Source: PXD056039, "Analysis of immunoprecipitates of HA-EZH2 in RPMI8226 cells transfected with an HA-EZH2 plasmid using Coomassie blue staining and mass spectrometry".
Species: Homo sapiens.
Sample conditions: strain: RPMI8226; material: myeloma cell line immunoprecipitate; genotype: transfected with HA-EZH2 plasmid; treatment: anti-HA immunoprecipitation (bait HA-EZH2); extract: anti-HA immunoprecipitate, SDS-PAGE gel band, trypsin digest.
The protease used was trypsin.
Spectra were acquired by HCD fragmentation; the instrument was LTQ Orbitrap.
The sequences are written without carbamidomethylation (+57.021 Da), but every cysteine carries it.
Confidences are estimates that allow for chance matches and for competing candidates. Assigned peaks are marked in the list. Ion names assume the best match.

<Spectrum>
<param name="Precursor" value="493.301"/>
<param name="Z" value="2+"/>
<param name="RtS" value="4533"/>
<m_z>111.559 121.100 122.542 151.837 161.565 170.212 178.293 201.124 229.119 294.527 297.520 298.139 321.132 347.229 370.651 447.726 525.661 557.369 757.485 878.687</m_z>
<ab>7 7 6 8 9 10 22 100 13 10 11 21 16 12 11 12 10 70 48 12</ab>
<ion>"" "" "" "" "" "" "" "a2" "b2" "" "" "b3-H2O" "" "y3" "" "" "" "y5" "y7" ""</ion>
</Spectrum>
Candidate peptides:
1. DLSIPLSIK | 0.90
Bonds covered: 3 of 8 | Source protein: Ubiquitin carboxyl-terminal hydrolase BAP1 (BAP1, Q92560) | Organism: Homo sapiens | Neutral mass: 984.587 Da | Order not shown by the fragments: D1-L2, S3-I4, P5-L6, S7-K9